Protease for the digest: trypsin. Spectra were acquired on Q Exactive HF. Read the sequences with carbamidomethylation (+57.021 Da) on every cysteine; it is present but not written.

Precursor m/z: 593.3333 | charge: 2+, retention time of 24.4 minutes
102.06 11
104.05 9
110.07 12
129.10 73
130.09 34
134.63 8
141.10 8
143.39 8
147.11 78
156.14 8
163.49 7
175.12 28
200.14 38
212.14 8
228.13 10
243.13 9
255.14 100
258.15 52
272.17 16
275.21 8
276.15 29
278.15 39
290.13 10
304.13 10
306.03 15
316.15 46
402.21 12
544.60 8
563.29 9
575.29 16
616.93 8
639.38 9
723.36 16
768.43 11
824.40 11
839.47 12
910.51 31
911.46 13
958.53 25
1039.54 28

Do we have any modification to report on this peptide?
No, nothing to report.

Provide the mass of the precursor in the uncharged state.
Take the m/z, subtract 1.00728, multiply what remains by 2, and you get 1184.652 Da.

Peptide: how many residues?
The peptide is 10 residues long.

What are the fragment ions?
| m/z | ion |
|---|---|
| 147.11 | y1 +K |
| 276.15 | y2 +E |
| 639.38 | b5 |
| 768.43 | b6 +E |
| 839.47 | b7 +A |
| 910.51 | b8 +A |
| 1039.54 | b9 +E |
| 129.10 | y1-H2O |
| 130.09 | y1-NH3 |
| 258.15 | y2-H2O |
| 102.06 | Imm-E |

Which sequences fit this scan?
LRQQLEAAEK
Reliability: near certain